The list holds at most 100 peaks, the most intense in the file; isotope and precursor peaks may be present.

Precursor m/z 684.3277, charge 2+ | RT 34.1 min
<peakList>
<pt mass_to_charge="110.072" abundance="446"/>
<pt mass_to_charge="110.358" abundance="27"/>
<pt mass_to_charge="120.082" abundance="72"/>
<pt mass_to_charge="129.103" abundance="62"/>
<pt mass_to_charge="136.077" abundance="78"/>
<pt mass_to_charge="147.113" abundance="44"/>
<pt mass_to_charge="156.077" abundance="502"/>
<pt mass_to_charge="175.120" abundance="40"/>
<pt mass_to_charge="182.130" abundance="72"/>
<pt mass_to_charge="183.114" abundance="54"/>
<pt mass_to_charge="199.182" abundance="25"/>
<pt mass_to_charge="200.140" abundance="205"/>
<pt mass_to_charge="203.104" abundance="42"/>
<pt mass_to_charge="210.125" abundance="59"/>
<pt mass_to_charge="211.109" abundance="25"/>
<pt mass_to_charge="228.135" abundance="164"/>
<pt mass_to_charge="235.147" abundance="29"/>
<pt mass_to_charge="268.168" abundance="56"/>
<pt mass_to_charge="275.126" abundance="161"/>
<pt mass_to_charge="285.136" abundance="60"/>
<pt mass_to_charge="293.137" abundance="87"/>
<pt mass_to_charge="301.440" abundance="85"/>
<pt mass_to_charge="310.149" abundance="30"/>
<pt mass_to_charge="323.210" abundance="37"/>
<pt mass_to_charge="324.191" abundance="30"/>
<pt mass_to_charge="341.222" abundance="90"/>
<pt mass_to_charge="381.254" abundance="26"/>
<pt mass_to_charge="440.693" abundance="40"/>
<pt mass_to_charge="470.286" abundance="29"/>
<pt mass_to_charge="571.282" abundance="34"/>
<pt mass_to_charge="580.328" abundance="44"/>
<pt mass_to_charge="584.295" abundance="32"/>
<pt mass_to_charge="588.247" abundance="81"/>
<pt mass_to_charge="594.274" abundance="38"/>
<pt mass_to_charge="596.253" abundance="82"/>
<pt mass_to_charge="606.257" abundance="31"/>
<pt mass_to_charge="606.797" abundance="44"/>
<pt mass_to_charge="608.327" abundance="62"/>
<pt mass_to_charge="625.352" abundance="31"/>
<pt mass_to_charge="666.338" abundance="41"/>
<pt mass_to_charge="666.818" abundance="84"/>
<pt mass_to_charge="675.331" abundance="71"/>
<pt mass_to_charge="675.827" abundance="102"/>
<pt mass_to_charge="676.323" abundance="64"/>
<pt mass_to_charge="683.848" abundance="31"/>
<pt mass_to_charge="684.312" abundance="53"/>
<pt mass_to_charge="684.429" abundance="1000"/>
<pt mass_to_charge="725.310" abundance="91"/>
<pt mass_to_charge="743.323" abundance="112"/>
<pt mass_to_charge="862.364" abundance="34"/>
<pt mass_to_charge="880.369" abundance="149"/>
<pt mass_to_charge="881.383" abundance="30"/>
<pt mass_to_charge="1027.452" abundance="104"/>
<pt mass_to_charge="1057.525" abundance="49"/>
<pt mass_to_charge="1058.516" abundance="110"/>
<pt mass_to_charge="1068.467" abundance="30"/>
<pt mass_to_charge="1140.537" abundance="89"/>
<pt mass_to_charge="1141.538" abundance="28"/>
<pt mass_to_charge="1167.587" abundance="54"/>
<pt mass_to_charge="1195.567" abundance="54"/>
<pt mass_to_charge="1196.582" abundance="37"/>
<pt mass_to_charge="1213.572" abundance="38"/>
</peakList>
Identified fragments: 156.077 y1, 110.072 imm H, 200.140 a2, 228.135 b2, 275.126 y2-18, 880.369 y7, 743.323 y6, 1058.516 b9-17, 1027.452 y8, 675.827 parent-17^2, 725.310 y6-18, 341.222 b3, 1140.537 y9, 293.137 y2, 596.253 y5, 120.082 imm F, 675.331 parent-18^2, 676.323 parent-17^2 M+1, 608.327 b5-17, 285.136 internal FH, 210.125 b2-18, 1195.567 b10-17, 1057.525 b9-18, 606.797 b10^2, 440.693 y7^2, 323.210 b3-18, 862.364 y7-18, 625.352 b5, 324.191 b3-17, 470.286 b4-18, 1141.538 y9 M+1, 211.109 b2-17
Interpretation: QVLFHFTSDHH
How sure: very strong
PTMs: none
Molecular formula: C63H86N18O17
Monoisotopic mass: 1366.6418 Da
Mass error: -0.7 ppm
Matched intensity: 58%
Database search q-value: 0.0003
Source protein: Cytochrome c oxidase subunit 3 (mt-co3, Q9MIY4)
Location: 222-232
Measured neutral mass: 1366.641 Da
Residues the ladder does not order: Q1-V2, T7-D9

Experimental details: Origin (species): Danio rerio. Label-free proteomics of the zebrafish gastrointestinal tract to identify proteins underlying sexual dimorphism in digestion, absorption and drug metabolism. Sample conditions: material: gastrointestinal tract. Proteins were subjected to digestion with trypsin. Instrument = Q Exactive HF; fragmentation = HCD.